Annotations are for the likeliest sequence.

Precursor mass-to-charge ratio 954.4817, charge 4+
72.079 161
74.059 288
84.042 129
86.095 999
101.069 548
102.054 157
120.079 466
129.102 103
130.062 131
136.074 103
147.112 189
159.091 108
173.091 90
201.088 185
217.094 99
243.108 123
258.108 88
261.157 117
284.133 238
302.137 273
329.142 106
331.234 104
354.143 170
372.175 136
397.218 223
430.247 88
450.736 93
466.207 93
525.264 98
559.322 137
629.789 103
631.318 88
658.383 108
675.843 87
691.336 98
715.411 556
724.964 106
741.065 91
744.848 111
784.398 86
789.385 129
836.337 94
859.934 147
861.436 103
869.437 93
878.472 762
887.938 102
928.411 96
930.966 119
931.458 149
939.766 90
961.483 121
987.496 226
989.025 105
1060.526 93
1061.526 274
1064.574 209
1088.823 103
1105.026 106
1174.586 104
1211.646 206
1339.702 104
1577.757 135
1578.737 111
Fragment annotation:
ion	m/z
imm V	72.08
y1++	74.06
imm L/I	86.10
a1	102.05
imm F	120.08
y1-H2O	129.10
imm Y	136.07
y1	147.11
imm W	159.09
a2	173.09
b2	201.09
internal NQ	243.11
internal QE	258.11
b3	302.14
y3	331.23
internal AHEQ	466.21
b5-H2O	525.26
y5	559.32
y6	658.38
y7	715.41
b14-H2O++	744.85
b15++	789.39
y8-NH3	861.44
y8	878.47
b18++	987.50
y10	1064.57
b21++	1174.59
y11	1211.65
y12	1339.70
b15	1577.76
Plausible peptides:
1. EATLQEANALAHEQAPWIFLNQQFSVYGVNNAIK, 90%
Mods: none
Formula: C173H260N46O52
Bonds covered: 14 of 33
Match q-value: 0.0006
Residues whose order the peaks leave open: E1-A2, L4-A15, P16-I18, F19-N21, S25-V26, A32-I33

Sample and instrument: Origin (species): Haloferax mediterranei ATCC 33500. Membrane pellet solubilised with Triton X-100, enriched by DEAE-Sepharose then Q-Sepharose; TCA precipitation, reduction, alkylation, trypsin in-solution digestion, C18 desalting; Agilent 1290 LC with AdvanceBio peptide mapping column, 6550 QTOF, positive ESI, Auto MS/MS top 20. Sample conditions: strain: R-4 (ATCC 33500); material: membrane fraction (detergent micelles); genotype: wild type; treatment: anaerobic with 50 mM nitrate (denitrifying); time: 6 days anaerobic incubation; medium: 20% salt water with 0.5% yeast extract; extract: Triton X-100 solubilised membrane proteins; method: reversed-phase peptide LC, positive ESI QTOF, Auto MS/MS. The digesting enzyme was trypsin. Note that fragmentation was by CID.